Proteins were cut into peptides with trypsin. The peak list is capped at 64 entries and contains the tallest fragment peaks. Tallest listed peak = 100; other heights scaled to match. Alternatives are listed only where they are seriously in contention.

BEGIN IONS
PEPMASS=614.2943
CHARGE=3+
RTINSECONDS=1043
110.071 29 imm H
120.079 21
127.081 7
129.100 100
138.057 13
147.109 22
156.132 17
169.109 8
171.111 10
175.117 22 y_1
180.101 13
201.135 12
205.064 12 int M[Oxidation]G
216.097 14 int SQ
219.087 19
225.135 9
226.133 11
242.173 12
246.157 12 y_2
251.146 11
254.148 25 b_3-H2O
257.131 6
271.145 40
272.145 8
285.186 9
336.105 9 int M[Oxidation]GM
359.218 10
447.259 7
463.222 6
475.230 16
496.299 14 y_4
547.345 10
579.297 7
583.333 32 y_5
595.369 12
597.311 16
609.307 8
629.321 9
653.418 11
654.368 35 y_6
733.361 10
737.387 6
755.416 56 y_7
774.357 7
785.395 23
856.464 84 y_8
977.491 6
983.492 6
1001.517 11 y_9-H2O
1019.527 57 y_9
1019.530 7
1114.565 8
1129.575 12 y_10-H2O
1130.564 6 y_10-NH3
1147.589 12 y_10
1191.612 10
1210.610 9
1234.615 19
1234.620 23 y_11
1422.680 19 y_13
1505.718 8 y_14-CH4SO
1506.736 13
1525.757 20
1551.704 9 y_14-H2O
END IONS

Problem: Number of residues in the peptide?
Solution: 17 residues long.

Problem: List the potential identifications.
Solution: ASIM[Oxidation]GMSQYTTASHIAR (high); ASIMGM[Oxidation]SQYTTASHIAR (very low)

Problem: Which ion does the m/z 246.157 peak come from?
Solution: m/z 246.157 represents y_2, namely the last 2 residues (AR), charge 1+.